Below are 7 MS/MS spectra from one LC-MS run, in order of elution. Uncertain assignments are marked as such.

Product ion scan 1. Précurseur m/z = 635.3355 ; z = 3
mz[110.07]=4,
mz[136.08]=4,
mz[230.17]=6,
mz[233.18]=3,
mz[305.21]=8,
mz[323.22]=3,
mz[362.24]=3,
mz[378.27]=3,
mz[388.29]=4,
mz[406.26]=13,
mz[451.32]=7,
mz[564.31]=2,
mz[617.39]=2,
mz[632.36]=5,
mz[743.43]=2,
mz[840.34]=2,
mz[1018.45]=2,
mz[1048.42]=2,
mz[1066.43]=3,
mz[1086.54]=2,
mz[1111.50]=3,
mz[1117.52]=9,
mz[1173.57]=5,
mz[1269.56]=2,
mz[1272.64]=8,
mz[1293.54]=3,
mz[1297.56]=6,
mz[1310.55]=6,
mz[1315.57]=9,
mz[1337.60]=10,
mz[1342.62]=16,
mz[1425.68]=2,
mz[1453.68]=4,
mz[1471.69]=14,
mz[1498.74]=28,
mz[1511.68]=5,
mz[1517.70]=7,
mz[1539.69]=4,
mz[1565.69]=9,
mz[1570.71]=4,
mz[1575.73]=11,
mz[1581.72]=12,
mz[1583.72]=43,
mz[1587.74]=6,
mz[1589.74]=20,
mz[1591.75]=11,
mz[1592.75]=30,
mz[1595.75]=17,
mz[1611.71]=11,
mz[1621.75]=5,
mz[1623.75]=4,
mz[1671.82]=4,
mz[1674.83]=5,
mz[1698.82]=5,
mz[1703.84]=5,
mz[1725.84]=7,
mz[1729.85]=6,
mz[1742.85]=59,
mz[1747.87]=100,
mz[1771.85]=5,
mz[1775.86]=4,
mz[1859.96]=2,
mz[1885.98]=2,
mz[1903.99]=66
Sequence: [TMTpro]-TPEVSGYTYEK[TMTpro] and a sodium ion in place of a proton (+21.982 Da), position not fixed by the fragments, 35%
Marked peaks:
mz[110.07]=4 [?],
mz[136.08]=4 [imm Y],
mz[230.17]=6 [?],
mz[233.18]=3 [?],
mz[305.21]=8 [whole tag],
mz[323.22]=3 [?],
mz[362.24]=3 [?],
mz[378.27]=3 [a1],
mz[388.29]=4 [?],
mz[406.26]=13 [b1],
mz[451.32]=7 [y1],
mz[564.31]=2 [?],
mz[617.39]=2 [?],
mz[632.36]=5 [b3],
mz[743.43]=2 [?],
mz[840.34]=2 [?],
mz[1018.45]=2 [?],
mz[1048.42]=2 [?],
mz[1066.43]=3 [?],
mz[1086.54]=2 [y6],
mz[1111.50]=3 [?],
mz[1117.52]=9 [?],
mz[1173.57]=5 [y7],
mz[1269.56]=2 [?],
mz[1272.64]=8 [y8],
mz[1293.54]=3 [?],
mz[1297.56]=6 [?],
mz[1310.55]=6 [?],
mz[1315.57]=9 [?],
mz[1337.60]=10 [?],
mz[1342.62]=16 [?],
mz[1425.68]=2 [a10],
mz[1453.68]=4 [b10],
mz[1471.69]=14 [?],
mz[1498.74]=28 [y10],
mz[1511.68]=5 [?],
mz[1517.70]=7 [?],
mz[1539.69]=4 [?],
mz[1565.69]=9 [?],
mz[1570.71]=4 [?],
mz[1575.73]=11 [?],
mz[1581.72]=12 [?],
mz[1583.72]=43 [?],
mz[1587.74]=6 [?],
mz[1589.74]=20 [?],
mz[1591.75]=11 [?],
mz[1592.75]=30 [?],
mz[1595.75]=17 [?],
mz[1611.71]=11 [?],
mz[1621.75]=5 [?],
mz[1623.75]=4 [?],
mz[1671.82]=4 [?],
mz[1674.83]=5 [?],
mz[1698.82]=5 [?],
mz[1703.84]=5 [?],
mz[1725.84]=7 [?],
mz[1729.85]=6 [?],
mz[1742.85]=59 [?],
mz[1747.87]=100 [?],
mz[1771.85]=5 [?],
mz[1775.86]=4 [?],
mz[1859.96]=2 [?],
mz[1885.98]=2 [?],
mz[1903.99]=66 [p]

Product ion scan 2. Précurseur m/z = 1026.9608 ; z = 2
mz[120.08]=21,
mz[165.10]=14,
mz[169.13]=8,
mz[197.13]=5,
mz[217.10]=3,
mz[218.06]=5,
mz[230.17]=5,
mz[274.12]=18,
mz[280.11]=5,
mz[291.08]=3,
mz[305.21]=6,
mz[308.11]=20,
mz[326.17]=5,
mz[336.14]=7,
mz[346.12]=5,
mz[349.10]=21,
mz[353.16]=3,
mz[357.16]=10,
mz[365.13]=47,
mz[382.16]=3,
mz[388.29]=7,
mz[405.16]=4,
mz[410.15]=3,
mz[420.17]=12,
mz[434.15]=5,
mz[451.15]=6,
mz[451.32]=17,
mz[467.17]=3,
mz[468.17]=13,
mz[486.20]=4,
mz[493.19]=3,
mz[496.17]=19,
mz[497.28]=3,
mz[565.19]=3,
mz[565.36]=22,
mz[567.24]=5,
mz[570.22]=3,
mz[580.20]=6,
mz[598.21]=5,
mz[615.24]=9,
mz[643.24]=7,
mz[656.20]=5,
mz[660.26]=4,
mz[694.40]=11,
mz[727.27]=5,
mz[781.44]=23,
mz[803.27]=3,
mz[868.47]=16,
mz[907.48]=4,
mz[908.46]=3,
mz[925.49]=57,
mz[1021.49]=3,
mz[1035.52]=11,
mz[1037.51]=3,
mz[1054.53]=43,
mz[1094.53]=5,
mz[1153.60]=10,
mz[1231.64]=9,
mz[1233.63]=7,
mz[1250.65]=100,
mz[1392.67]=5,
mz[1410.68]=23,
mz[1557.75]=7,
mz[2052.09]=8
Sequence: FC[Carbamidomethyl]GMFC[Carbamidomethyl]PVEGSSENK[TMTpro], 99%
Elemental formula: C81[13C]7H134N20[15N]2O28S3 | Protein match: Dihydropyrimidinase-related protein 2 (Dpysl2, A0A8I6ANE0) | Taxon: Rattus norvegicus
Marked peaks:
mz[120.08]=21 [imm F],
mz[165.10]=14 [?],
mz[169.13]=8 [internal PV-28],
mz[197.13]=5 [internal PV],
mz[217.10]=3 [?],
mz[218.06]=5 [internal C[Carbamidomethyl]G],
mz[230.17]=5 [?],
mz[274.12]=18 [?],
mz[280.11]=5 [a2],
mz[291.08]=3 [?],
mz[305.21]=6 [whole tag],
mz[308.11]=20 [b2],
mz[326.17]=5 [internal PVE],
mz[336.14]=7 [internal GMF],
mz[346.12]=5 [?],
mz[349.10]=21 [internal C[Carbamidomethyl]GM],
mz[353.16]=3 [?],
mz[357.16]=10 [internal C[Carbamidomethyl]PV],
mz[365.13]=47 [b3],
mz[382.16]=3 [?],
mz[388.29]=7 [?],
mz[405.16]=4 [internal FC[Carbamidomethyl]P],
mz[410.15]=3 [?],
mz[420.17]=12 [?],
mz[434.15]=5 [?],
mz[451.15]=6 [?],
mz[451.32]=17 [y1],
mz[467.17]=3 [?],
mz[468.17]=13 [a4],
mz[486.20]=4 [internal C[Carbamidomethyl]PVE],
mz[493.19]=3 [?],
mz[496.17]=19 [b4],
mz[497.28]=3 [?],
mz[565.19]=3 [?],
mz[565.36]=22 [y2],
mz[567.24]=5 [?],
mz[570.22]=3 [?],
mz[580.20]=6 [?],
mz[598.21]=5 [?],
mz[615.24]=9 [a5],
mz[643.24]=7 [b5],
mz[656.20]=5 [?],
mz[660.26]=4 [?],
mz[694.40]=11 [y3],
mz[727.27]=5 [?],
mz[781.44]=23 [y4],
mz[803.27]=3 [b6],
mz[868.47]=16 [y5],
mz[907.48]=4 [y6-18],
mz[908.46]=3 [y6-17],
mz[925.49]=57 [y6],
mz[1021.49]=3 [?],
mz[1035.52]=11 [?],
mz[1037.51]=3 [y7-17],
mz[1054.53]=43 [y7],
mz[1094.53]=5 [?],
mz[1153.60]=10 [y8],
mz[1231.64]=9 [?],
mz[1233.63]=7 [y9-17],
mz[1250.65]=100 [y9],
mz[1392.67]=5 [y10-18],
mz[1410.68]=23 [y10],
mz[1557.75]=7 [y11],
mz[2052.09]=8 [?]

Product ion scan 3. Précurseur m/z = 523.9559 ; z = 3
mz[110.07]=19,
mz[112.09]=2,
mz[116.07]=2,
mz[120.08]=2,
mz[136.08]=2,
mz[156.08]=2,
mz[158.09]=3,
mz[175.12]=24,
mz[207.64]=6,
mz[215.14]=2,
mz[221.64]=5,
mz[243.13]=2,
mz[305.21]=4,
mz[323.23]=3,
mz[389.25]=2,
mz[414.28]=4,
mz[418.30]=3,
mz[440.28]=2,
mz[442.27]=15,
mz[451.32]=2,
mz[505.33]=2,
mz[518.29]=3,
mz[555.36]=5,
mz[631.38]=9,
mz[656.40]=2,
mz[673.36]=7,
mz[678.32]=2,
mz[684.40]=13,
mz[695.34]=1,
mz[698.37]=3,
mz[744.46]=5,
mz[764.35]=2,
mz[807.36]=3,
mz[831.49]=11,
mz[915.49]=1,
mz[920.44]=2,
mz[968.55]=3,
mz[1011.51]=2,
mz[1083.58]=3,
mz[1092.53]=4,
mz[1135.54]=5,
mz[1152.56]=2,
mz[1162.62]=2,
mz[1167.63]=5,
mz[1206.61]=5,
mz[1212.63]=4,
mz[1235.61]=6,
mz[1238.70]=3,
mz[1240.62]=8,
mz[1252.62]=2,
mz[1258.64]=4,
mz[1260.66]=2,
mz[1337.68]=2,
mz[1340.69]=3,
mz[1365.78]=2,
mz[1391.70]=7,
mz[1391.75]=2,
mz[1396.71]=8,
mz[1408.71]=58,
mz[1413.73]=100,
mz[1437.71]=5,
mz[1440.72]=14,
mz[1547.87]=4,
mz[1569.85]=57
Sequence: [TMTpro]-LSQLEGVNVER with a sodium ion in place of a proton (+21.982 Da) (unlocalised), 40%
Marked peaks:
mz[110.07]=19 [?],
mz[112.09]=2 [imm R-17],
mz[116.07]=2 [?],
mz[120.08]=2 [?],
mz[136.08]=2 [?],
mz[156.08]=2 [?],
mz[158.09]=3 [y1-17],
mz[175.12]=24 [y1],
mz[207.64]=6 [?],
mz[215.14]=2 [?],
mz[221.64]=5 [?],
mz[243.13]=2 [?],
mz[305.21]=4 [whole tag],
mz[323.23]=3 [?],
mz[389.25]=2 [?],
mz[414.28]=4 [?],
mz[418.30]=3 [b1],
mz[440.28]=2 [?],
mz[442.27]=15 [?],
mz[451.32]=2 [?],
mz[505.33]=2 [b2],
mz[518.29]=3 [?],
mz[555.36]=5 [?],
mz[631.38]=9 [?],
mz[656.40]=2 [?],
mz[673.36]=7 [y6],
mz[678.32]=2 [?],
mz[684.40]=13 [?],
mz[695.34]=1 [?],
mz[698.37]=3 [?],
mz[744.46]=5 [?],
mz[764.35]=2 [?],
mz[807.36]=3 [y7-17],
mz[831.49]=11 [?],
mz[915.49]=1 [?],
mz[920.44]=2 [y8-17],
mz[968.55]=3 [?],
mz[1011.51]=2 [?],
mz[1083.58]=3 [?],
mz[1092.53]=4 [?],
mz[1135.54]=5 [y10-17],
mz[1152.56]=2 [y10],
mz[1162.62]=2 [?],
mz[1167.63]=5 [b8],
mz[1206.61]=5 [?],
mz[1212.63]=4 [?],
mz[1235.61]=6 [?],
mz[1238.70]=3 [?],
mz[1240.62]=8 [?],
mz[1252.62]=2 [?],
mz[1258.64]=4 [?],
mz[1260.66]=2 [?],
mz[1337.68]=2 [?],
mz[1340.69]=3 [?],
mz[1365.78]=2 [?],
mz[1391.70]=7 [?],
mz[1391.75]=2 [?],
mz[1396.71]=8 [?],
mz[1408.71]=58 [?],
mz[1413.73]=100 [?],
mz[1437.71]=5 [?],
mz[1440.72]=14 [?],
mz[1547.87]=4 [?],
mz[1569.85]=57 [p]

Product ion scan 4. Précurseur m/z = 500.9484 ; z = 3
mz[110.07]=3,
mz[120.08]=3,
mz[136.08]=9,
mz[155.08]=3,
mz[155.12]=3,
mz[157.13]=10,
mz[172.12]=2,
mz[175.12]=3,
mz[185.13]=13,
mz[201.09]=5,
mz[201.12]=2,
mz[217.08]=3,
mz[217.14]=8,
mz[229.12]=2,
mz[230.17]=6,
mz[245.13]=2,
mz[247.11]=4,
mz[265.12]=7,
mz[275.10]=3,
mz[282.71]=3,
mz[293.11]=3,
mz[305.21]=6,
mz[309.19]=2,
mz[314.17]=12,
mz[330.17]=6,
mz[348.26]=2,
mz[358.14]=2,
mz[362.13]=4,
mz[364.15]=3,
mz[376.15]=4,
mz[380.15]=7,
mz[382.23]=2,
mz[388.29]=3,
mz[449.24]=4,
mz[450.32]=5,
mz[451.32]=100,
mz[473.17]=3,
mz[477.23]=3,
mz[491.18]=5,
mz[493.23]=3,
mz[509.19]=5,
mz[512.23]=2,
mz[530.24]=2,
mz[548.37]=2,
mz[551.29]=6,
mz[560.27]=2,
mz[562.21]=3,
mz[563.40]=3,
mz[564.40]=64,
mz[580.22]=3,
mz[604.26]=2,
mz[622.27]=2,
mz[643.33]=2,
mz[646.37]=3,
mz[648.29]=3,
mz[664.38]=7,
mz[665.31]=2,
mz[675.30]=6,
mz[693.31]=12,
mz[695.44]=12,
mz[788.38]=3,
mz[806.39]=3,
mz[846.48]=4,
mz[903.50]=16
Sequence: LAEYTDLMLK[TMTpro], 99%
Elemental formula: C62[13C]7H114N12[15N]2O20S | Protein match: Calbindin (Calb1, P07171) | Taxon: Rattus norvegicus
Marked peaks:
mz[110.07]=3 [?],
mz[120.08]=3 [?],
mz[136.08]=9 [imm Y],
mz[155.08]=3 [?],
mz[155.12]=3 [?],
mz[157.13]=10 [a2],
mz[172.12]=2 [?],
mz[175.12]=3 [?],
mz[185.13]=13 [b2],
mz[201.09]=5 [internal AE],
mz[201.12]=2 [internal DL-28],
mz[217.08]=3 [internal TD],
mz[217.14]=8 [internal LM-28],
mz[229.12]=2 [internal DL],
mz[230.17]=6 [?],
mz[245.13]=2 [internal LM],
mz[247.11]=4 [internal YT-18],
mz[265.12]=7 [internal YT],
mz[275.10]=3 [internal EY-18],
mz[282.71]=3 [y2^2],
mz[293.11]=3 [internal EY],
mz[305.21]=6 [whole tag],
mz[309.19]=2 [?],
mz[314.17]=12 [b3],
mz[330.17]=6 [internal TDL],
mz[348.26]=2 [?],
mz[358.14]=2 [?],
mz[362.13]=4 [internal YTD-18],
mz[364.15]=3 [internal AEY],
mz[376.15]=4 [?],
mz[380.15]=7 [internal YTD],
mz[382.23]=2 [?],
mz[388.29]=3 [?],
mz[449.24]=4 [a4],
mz[450.32]=5 [?],
mz[451.32]=100 [y1],
mz[473.17]=3 [?],
mz[477.23]=3 [b4],
mz[491.18]=5 [?],
mz[493.23]=3 [internal YTDL],
mz[509.19]=5 [internal EYTD],
mz[512.23]=2 [?],
mz[530.24]=2 [?],
mz[548.37]=2 [?],
mz[551.29]=6 [?],
mz[560.27]=2 [b5-18],
mz[562.21]=3 [?],
mz[563.40]=3 [?],
mz[564.40]=64 [y2],
mz[580.22]=3 [?],
mz[604.26]=2 [?],
mz[622.27]=2 [?],
mz[643.33]=2 [?],
mz[646.37]=3 [?],
mz[648.29]=3 [?],
mz[664.38]=7 [?],
mz[665.31]=2 [a6],
mz[675.30]=6 [b6-18],
mz[693.31]=12 [b6],
mz[695.44]=12 [y3],
mz[788.38]=3 [b7-18],
mz[806.39]=3 [b7],
mz[846.48]=4 [?],
mz[903.50]=16 [?]

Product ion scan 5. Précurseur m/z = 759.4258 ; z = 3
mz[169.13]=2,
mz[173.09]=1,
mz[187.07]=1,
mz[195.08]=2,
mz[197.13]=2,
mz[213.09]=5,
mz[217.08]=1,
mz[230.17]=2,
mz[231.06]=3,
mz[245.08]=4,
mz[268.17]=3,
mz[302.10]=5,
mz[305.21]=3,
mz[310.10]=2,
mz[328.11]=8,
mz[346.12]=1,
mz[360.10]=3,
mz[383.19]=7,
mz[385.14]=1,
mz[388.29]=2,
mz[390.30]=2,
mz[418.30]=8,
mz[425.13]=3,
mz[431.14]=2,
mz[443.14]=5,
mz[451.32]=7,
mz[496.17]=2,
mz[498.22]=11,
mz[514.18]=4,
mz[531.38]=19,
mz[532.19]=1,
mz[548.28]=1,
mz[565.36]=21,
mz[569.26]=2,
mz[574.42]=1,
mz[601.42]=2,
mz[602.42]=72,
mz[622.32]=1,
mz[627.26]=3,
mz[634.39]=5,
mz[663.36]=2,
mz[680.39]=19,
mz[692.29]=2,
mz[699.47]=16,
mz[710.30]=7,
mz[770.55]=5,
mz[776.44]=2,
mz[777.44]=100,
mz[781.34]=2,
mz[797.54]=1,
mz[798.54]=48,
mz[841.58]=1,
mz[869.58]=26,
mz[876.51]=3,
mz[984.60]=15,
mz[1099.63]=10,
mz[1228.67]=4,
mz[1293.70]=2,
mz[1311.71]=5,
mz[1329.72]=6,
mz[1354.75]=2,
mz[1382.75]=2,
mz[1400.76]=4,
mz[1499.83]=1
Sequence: [TMTpro]-LIAPVADDETAVPN[Deamidated]NK[TMTpro], 99%
Elemental formula: C88[13C]14H168N20[15N]4O33 | Protein match: L-lactate dehydrogenase B chain (Ldhb, P42123) | Taxon: Rattus norvegicus
Marked peaks:
mz[169.13]=2 [internal PV-28],
mz[173.09]=1 [internal TA],
mz[187.07]=1 [internal AD],
mz[195.08]=2 [?],
mz[197.13]=2 [internal PV],
mz[213.09]=5 [internal PN[Deamidated]],
mz[217.08]=1 [internal DE-28],
mz[230.17]=2 [?],
mz[231.06]=3 [internal DD],
mz[245.08]=4 [internal DE],
mz[268.17]=3 [internal APV],
mz[302.10]=5 [internal ADD],
mz[305.21]=3 [whole tag],
mz[310.10]=2 [?],
mz[328.11]=8 [internal DET-18],
mz[346.12]=1 [internal DET],
mz[360.10]=3 [internal DDE],
mz[383.19]=7 [internal PVAD],
mz[385.14]=1 [?],
mz[388.29]=2 [?],
mz[390.30]=2 [a1],
mz[418.30]=8 [b1],
mz[425.13]=3 [?],
mz[431.14]=2 [internal ADDE],
mz[443.14]=5 [?],
mz[451.32]=7 [y1],
mz[496.17]=2 [?],
mz[498.22]=11 [internal PVADD],
mz[514.18]=4 [?],
mz[531.38]=19 [b2],
mz[532.19]=1 [?],
mz[548.28]=1 [?],
mz[565.36]=21 [y2],
mz[569.26]=2 [?],
mz[574.42]=1 [a3],
mz[601.42]=2 [?],
mz[602.42]=72 [b3],
mz[622.32]=1 [?],
mz[627.26]=3 [internal PVADDE],
mz[634.39]=5 [?],
mz[663.36]=2 [y3-17],
mz[680.39]=19 [y3],
mz[692.29]=2 [?],
mz[699.47]=16 [b4],
mz[710.30]=7 [?],
mz[770.55]=5 [a5],
mz[776.44]=2 [?],
mz[777.44]=100 [y4],
mz[781.34]=2 [?],
mz[797.54]=1 [?],
mz[798.54]=48 [b5],
mz[841.58]=1 [a6],
mz[869.58]=26 [b6],
mz[876.51]=3 [y5],
mz[984.60]=15 [b7],
mz[1099.63]=10 [b8],
mz[1228.67]=4 [b9],
mz[1293.70]=2 [?],
mz[1311.71]=5 [b10-18],
mz[1329.72]=6 [b10],
mz[1354.75]=2 [?],
mz[1382.75]=2 [b11-18],
mz[1400.76]=4 [b11],
mz[1499.83]=1 [b12]

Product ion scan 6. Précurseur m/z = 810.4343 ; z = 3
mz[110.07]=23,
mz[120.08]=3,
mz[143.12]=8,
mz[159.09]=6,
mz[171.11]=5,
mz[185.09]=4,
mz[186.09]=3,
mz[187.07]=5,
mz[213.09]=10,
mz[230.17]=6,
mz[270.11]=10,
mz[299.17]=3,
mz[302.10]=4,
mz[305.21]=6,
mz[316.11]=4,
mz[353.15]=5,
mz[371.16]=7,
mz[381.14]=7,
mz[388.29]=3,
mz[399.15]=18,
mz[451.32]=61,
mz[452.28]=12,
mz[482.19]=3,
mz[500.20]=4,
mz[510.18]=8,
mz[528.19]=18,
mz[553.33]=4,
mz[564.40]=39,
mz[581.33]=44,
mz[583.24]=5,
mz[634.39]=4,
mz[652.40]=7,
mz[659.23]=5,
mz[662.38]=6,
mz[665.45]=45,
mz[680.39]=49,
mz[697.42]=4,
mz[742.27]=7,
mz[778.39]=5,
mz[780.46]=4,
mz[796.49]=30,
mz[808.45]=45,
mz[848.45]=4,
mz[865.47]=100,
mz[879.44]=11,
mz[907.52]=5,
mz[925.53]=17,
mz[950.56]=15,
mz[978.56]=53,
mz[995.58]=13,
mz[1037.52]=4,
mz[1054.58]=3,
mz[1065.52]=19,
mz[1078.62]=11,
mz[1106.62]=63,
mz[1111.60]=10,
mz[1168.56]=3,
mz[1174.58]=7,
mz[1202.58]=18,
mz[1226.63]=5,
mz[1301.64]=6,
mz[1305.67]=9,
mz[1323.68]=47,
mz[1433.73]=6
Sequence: [TMTpro]-FEVQGLQPN[Deamidated]GEEMTLK[TMTpro], 99%
Elemental formula: C95[13C]14H175N21[15N]4O34S | Protein match: Ubiquitin-like modifier-activating enzyme 1 (Uba1, Q5U300) | Taxon: Rattus norvegicus
Marked peaks:
mz[110.07]=23 [?],
mz[120.08]=3 [imm F],
mz[143.12]=8 [internal GL-28],
mz[159.09]=6 [?],
mz[171.11]=5 [internal GL],
mz[185.09]=4 [internal PN[Deamidated]-28],
mz[186.09]=3 [internal QG],
mz[187.07]=5 [internal GE],
mz[213.09]=10 [internal PN[Deamidated]],
mz[230.17]=6 [?],
mz[270.11]=10 [internal PN[Deamidated]G],
mz[299.17]=3 [internal QGL],
mz[302.10]=4 [internal N[Deamidated]GE],
mz[305.21]=6 [whole tag],
mz[316.11]=4 [internal GEE],
mz[353.15]=5 [?],
mz[371.16]=7 [?],
mz[381.14]=7 [?],
mz[388.29]=3 [?],
mz[399.15]=18 [internal PN[Deamidated]GE],
mz[451.32]=61 [y1],
mz[452.28]=12 [b1],
mz[482.19]=3 [?],
mz[500.20]=4 [?],
mz[510.18]=8 [?],
mz[528.19]=18 [internal PN[Deamidated]GEE],
mz[553.33]=4 [a2],
mz[564.40]=39 [y2],
mz[581.33]=44 [b2],
mz[583.24]=5 [?],
mz[634.39]=4 [?],
mz[652.40]=7 [a3],
mz[659.23]=5 [internal PN[Deamidated]GEEM],
mz[662.38]=6 [b3-18],
mz[665.45]=45 [y3],
mz[680.39]=49 [b3],
mz[697.42]=4 [?],
mz[742.27]=7 [?],
mz[778.39]=5 [?],
mz[780.46]=4 [a4],
mz[796.49]=30 [y4],
mz[808.45]=45 [b4],
mz[848.45]=4 [b5-17],
mz[865.47]=100 [b5],
mz[879.44]=11 [?],
mz[907.52]=5 [y5-18],
mz[925.53]=17 [y5],
mz[950.56]=15 [a6],
mz[978.56]=53 [b6],
mz[995.58]=13 [?],
mz[1037.52]=4 [?],
mz[1054.58]=3 [y6],
mz[1065.52]=19 [?],
mz[1078.62]=11 [a7],
mz[1106.62]=63 [b7],
mz[1111.60]=10 [y7],
mz[1168.56]=3 [?],
mz[1174.58]=7 [?],
mz[1202.58]=18 [?],
mz[1226.63]=5 [y8],
mz[1301.64]=6 [?],
mz[1305.67]=9 [y9-18],
mz[1323.68]=47 [y9],
mz[1433.73]=6 [y10-18]

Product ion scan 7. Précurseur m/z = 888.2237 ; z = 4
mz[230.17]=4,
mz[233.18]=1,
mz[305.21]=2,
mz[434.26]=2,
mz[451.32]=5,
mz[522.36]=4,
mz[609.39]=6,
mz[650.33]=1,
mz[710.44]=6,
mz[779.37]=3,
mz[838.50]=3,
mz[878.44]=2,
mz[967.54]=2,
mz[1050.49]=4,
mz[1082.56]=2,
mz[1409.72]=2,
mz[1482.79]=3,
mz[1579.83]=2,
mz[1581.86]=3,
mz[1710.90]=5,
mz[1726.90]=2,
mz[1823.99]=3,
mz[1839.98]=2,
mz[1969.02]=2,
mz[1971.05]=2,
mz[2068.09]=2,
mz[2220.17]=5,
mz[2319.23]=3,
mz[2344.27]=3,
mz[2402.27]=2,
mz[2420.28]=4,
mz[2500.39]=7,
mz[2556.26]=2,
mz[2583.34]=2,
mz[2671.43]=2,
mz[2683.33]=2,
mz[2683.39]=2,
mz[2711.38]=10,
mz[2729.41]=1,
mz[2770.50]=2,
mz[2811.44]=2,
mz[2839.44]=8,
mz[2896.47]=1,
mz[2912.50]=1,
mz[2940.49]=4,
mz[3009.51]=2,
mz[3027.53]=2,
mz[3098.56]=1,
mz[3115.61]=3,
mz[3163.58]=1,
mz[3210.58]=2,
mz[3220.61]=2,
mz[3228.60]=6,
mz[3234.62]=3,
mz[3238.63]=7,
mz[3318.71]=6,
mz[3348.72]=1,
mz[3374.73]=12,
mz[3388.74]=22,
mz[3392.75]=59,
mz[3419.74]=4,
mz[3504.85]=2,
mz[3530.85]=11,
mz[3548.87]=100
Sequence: no peptide assigned

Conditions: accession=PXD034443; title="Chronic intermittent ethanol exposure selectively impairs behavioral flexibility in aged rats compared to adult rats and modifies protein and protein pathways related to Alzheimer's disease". The sample was obtained from Rattus norvegicus. The sample: material: hippocampus; time: young adult (8 weeks old at start); tmt mix: ethanol gavage and water gavage rats; fraction: 22. Proteolysis was carried out with trypsin. Source instrument: Q Exactive HF.